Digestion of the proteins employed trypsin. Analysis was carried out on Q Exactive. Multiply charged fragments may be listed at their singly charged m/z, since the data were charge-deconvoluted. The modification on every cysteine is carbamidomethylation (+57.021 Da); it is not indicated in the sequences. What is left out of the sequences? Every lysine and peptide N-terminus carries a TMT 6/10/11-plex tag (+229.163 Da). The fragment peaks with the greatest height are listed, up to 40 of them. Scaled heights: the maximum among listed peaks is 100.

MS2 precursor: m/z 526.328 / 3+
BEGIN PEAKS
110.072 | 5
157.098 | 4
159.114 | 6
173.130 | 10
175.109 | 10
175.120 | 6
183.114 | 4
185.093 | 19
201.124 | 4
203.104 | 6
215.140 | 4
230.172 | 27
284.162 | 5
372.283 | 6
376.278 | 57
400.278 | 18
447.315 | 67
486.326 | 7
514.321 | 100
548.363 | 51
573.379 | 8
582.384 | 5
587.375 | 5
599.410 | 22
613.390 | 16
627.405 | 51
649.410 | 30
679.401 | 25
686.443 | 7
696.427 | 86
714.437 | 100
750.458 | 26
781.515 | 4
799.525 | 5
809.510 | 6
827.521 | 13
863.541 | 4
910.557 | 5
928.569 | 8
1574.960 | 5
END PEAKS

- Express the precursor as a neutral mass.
  In daltons, 1575.962, from (m/z − 1.00728) × 3.

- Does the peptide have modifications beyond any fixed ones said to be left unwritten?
  No, none.

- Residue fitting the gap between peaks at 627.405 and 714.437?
  Measured gap 87.032 versus residue mass 87.032: a match to serine (S).

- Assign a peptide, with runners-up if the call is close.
  GLNISITTTAK
Posterior probability: 0.99
Other contenders: nothing close

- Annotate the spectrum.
  376.28 (y(1) +K), 447.32 (y(2) +A), 548.36 (y(3) +T), 649.41 (y(4) +T), 750.46 (y(5) +T), 863.54 (y(6) +I), 400.28 (b(2) +GL), 514.32 (b(3) +N), 627.41 (b(4) +I), 714.44 (b(5) +S), 827.52 (b(6) +I), 928.57 (b(7) +T), 696.43 (b(5)-H2O), 809.51 (b(6)-H2O), 910.56 (b(7)-H2O), 372.28 (a(2)), 486.33 (a(3)), 599.41 (a(4)), 686.44 (a(5)), 799.53 (a(6)), 173.13 (internal IS-CO), 175.11 (internal TT-CO), 183.11 (internal IS-H2O), 185.09 (internal TT-H2O), 201.12 (internal IS), 203.10 (internal TT), 215.14 (internal IT), 230.17 (cleaved tag)

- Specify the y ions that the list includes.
  y1, y2, y3, y4, y5 and y6.

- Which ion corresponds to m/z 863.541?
  m/z 863.541 is identified as y(6), representing the last 6 residues (ITTTAK), charge 1+.

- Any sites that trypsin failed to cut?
  It has none.